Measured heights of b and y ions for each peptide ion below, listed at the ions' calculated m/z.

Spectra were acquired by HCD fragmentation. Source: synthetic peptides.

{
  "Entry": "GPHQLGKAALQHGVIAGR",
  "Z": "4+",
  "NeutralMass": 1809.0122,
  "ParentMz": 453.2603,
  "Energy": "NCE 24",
  "mass": [155.081, 208.634, 232.140, 292.140, 303.178, 355.209, 359.703, 364.881, 395.222, 407.579, 413.563, 416.262, 420.199, 426.586, 430.741, 432.570, 464.281, 465.593, 475.780, 487.283, 503.288, 506.967, 511.299, 515.330, 533.283, 546.817, 551.312, 552.653, 572.352, 590.305, 619.841, 639.375, 648.352, 695.917, 697.886, 709.410, 718.399],
  "rel_int": [11, 6, 6, 7, 28, 28, 27, 7, 20, 6, 60, 77, 11, 8, 8, 99, 4, 46, 17, 10, 7, 23, 38, 30, 17, 72, 40, 100, 74, 18, 8, 8, 10, 5, 7, 9, 8],
  "assignment": ["b2", "y4 2+", "y2", "b3", "y3", "y7 2+", "b7 2+", "y11 3+", "b8 2+", "y12 3+", "b12 3+", "y4", "b4", "y13 3+", "b9 2+", "b13 3+", "y14 3+", "b14 3+", "y9 2+", "b10 2+", "b15 3+", "y15 3+", "y10 2+", "y5", "b5", "y11 2+", "b11 2+", "y16 3+", "y6", "b6", "b12 2+", "y13 2+", "b13 2+", "y14 2+", "b14 2+", "y7", "b7"]
}

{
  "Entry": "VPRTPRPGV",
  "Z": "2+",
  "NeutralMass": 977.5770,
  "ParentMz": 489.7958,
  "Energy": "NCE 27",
  "mass": [272.160, 353.230, 354.219, 391.735, 440.262, 626.362, 707.431],
  "rel_int": [16, 5, 21, 7, 100, 8, 6],
  "assignment": ["y3", "b3", "b6 2+", "y7 2+", "y8 2+", "y6", "b6"]
}

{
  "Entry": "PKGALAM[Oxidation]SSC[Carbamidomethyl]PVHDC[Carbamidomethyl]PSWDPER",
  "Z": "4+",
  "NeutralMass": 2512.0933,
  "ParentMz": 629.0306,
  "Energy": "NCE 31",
  "mass": [175.119, 226.155, 343.189, 386.705, 401.214, 443.706, 467.298, 516.241, 538.335, 543.239, 649.765, 685.370, 699.299, 702.321, 747.825, 789.353, 814.355, 827.840, 871.357, 886.405, 906.397, 914.872, 1046.436, 1161.463, 1298.522],
  "rel_int": [22, 10, 7, 3, 100, 3, 4, 25, 18, 7, 19, 9, 4, 18, 36, 13, 11, 19, 16, 15, 9, 27, 7, 6, 7],
  "assignment": ["y1", "b2", "b7 2+", "b8 2+", "y3", "y7 2+", "b5", "y4", "b6", "b15 3+", "y10 2+", "b7", "y11 2+", "y5", "y12 2+", "y6", "b15 2+", "y13 2+", "y14 2+", "y7", "b17 2+", "y15 2+", "y8", "y9", "y10"]
}

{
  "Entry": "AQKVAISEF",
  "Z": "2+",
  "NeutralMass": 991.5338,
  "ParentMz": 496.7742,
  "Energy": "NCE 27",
  "mass": [166.086, 200.103, 295.129, 306.197, 328.198, 349.713, 382.161, 414.235, 427.266, 461.256, 495.245, 498.303, 566.282, 611.388, 665.350, 698.420, 793.445, 827.462, 921.504],
  "rel_int": [100, 24, 9, 1, 5, 2, 17, 6, 13, 2, 5, 22, 2, 44, 2, 18, 42, 35, 1],
  "assignment": ["y1", "b2", "y2", "b6 2+", "b3", "b7 2+", "y3", "b8 2+", "b4", "y8 2+", "y4", "b5", "y5", "b6", "y6", "b7", "y7", "b8", "y8"]
}

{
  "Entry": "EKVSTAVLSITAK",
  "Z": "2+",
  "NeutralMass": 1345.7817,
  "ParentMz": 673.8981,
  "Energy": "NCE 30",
  "mass": [147.113, 218.150, 258.145, 319.198, 357.213, 432.282, 444.245, 458.261, 519.314, 545.293, 600.845, 609.377, 616.330, 632.398, 715.398, 731.466, 802.503, 828.483, 903.551, 915.515, 990.583, 1028.599, 1089.651, 1200.683],
  "rel_int": [10, 9, 21, 16, 53, 7, 7, 2, 19, 2, 3, 15, 3, 24, 3, 24, 31, 3, 27, 2, 100, 1, 68, 1],
  "assignment": ["y1", "y2", "b2", "y3", "b3", "y4", "b4", "b9 2+", "y5", "b5", "b12 2+", "y12 2+", "b6", "y6", "b7", "y7", "y8", "b8", "y9", "b9", "y10", "b10", "y11", "b12"]
}

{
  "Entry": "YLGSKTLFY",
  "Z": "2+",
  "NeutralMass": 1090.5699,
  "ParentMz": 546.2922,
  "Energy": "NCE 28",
  "mass": [182.081, 277.155, 329.150, 334.176, 421.208, 455.755, 464.761, 543.281, 549.303, 650.351, 671.376, 758.408, 763.435, 815.430, 910.503, 928.514],
  "rel_int": [30, 29, 15, 2, 1, 1, 1, 1, 1, 2, 4, 5, 14, 100, 21, 17],
  "assignment": ["y1", "b2", "y2", "b3", "b4", "b8 2+", "y8 2+", "y4", "b5", "b6", "y5", "y6", "b7", "y7", "b8", "y8"]
}

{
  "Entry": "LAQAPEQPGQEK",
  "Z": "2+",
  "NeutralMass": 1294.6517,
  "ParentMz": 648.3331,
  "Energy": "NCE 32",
  "mass": [147.113, 185.128, 313.187, 384.224, 456.725, 558.288, 686.347, 912.442, 983.479],
  "rel_int": [16, 13, 40, 12, 20, 73, 5, 100, 34],
  "assignment": ["y1", "b2", "b3", "b4", "y8 2+", "y5", "y6", "y8", "y9"]
}

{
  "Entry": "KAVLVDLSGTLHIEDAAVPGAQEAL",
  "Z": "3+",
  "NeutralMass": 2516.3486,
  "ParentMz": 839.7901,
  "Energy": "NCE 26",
  "mass": [132.102, 203.139, 299.208, 412.292, 460.240, 511.360, 617.861, 674.403, 685.352, 738.925, 796.438, 817.923, 831.957, 867.475, 917.009, 994.047, 1029.565],
  "rel_int": [5, 4, 2, 2, 3, 3, 5, 5, 58, 6, 7, 3, 21, 79, 100, 3, 3],
  "assignment": ["y1", "y2", "b3", "b4", "y4", "b5", "b12 2+", "b13 2+", "y7", "b14 2+", "b15 2+", "y16 2+", "b16 2+", "b17 2+", "b18 2+", "b20 2+", "b21 2+"]
}

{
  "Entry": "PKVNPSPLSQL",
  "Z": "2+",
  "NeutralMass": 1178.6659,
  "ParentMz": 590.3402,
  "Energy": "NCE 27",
  "mass": [132.102, 226.155, 260.160, 325.223, 347.193, 360.706, 417.248, 439.266, 460.277, 460.764, 524.793, 536.319, 557.329, 623.351, 644.361, 720.404, 741.414, 833.488, 855.457, 920.520, 954.525, 1048.579, 1082.620],
  "rel_int": [14, 20, 33, 13, 29, 19, 29, 38, 19, 27, 82, 7, 51, 56, 9, 4, 34, 100, 7, 71, 6, 25, 4],
  "assignment": ["y1", "b2", "y2", "b3", "y3", "b7 2+", "b8 2+", "b4", "y4", "b9 2+", "b10 2+", "b5", "y5", "b6", "y6", "b7", "y7", "b8", "y8", "b9", "y9", "b10", "y10"]
}